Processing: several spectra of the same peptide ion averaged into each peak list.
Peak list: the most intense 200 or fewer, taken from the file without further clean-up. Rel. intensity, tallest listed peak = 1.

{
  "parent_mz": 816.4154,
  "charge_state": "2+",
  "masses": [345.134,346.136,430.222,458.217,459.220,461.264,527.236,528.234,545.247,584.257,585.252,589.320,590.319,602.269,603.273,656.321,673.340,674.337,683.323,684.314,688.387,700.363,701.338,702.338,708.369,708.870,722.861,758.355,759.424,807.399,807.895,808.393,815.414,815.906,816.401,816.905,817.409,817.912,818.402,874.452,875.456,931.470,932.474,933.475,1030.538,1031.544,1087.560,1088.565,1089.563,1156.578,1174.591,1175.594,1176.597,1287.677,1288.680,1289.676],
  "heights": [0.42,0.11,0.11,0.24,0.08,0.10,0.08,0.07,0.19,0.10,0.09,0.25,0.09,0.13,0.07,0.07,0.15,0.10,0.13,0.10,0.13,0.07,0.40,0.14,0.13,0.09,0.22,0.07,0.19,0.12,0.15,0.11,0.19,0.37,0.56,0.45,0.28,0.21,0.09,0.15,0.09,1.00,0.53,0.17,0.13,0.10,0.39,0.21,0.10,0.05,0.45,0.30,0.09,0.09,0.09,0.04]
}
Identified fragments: 345.134 b3, 346.136 b3 13C, 430.222 a4, 458.217 b4, 459.220 b4 13C, 461.264 y4, 527.236 b5-H2O, 545.247 b5, 584.257 b6-H2O, 589.320 y5, 590.319 y5 13C, 602.269 b6, 603.273 b6 13C, 673.340 a7, 674.337 a7 13C, 683.323 b7-H2O, 684.314 b7-NH3, 688.387 y6, 701.338 b7, 702.338 b7 13C, 708.369 y14++, 708.870 y14++ 13C, 758.355 b8, 759.424 y7, 807.399 precursor-H2O++, 807.895 precursor-NH3++, 808.393 precursor-NH3++ 13C, 816.401 precursor++, 816.905 precursor++ 13C, 817.409 precursor++ 13C2, 817.912 precursor++ 13C3, 874.452 y8, 875.456 y8 13C, 931.470 y9, 932.474 y9 13C, 933.475 y9 13C2, 1030.538 y10, 1031.544 y10 13C, 1087.560 y11, 1088.565 y11 13C, 1089.563 y11 13C2, 1156.578 y12-H2O, 1174.591 y12, 1175.594 y12 13C, 1176.597 y12 13C2, 1287.677 y13, 1288.680 y13 13C, 1289.676 y13 13C2
Proposed sequence: TDQLSGVGDAVQNTVK [near certain]
Bond coverage: 11 of 15

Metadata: Sample origin: Zea mays. Frag. method: CID.